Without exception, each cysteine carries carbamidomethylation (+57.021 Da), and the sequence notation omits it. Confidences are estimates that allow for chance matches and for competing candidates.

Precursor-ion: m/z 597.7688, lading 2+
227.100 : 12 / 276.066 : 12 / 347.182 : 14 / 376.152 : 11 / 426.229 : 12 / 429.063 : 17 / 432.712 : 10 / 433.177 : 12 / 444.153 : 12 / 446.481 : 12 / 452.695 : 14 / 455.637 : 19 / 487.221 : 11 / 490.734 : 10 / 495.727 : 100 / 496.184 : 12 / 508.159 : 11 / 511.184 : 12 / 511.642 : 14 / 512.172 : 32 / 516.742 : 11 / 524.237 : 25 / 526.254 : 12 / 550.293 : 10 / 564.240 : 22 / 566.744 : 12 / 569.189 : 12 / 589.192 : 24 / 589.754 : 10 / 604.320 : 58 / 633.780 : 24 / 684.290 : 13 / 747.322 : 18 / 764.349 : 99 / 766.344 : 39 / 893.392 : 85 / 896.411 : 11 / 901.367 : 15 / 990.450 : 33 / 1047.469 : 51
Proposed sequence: FGPECGLSAEK (prob. 99%)
PTMs: only the fixed ones
Monoisotopic mass: 1193.5387 Da
Mass error: -13.1 ppm
Intensity explained: 57%
Cleavages seen: 6 of 10
Observed mass: 1193.523 Da
Termini: one end was not made by the enzyme
Identified fragments:
mz,ion
227.100,internal PE
347.182,y3
444.153,internal GPEC
487.221,y9-17^2
495.727,y9^2
524.237,y10^2
604.320,y6
747.322,y7-17
764.349,y7
893.392,y8
901.367,b9-18
990.450,y9
1047.469,y10

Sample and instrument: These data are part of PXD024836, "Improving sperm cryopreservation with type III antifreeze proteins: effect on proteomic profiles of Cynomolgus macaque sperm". Protease used: trypsin. Data acquired on timsTOF Pro.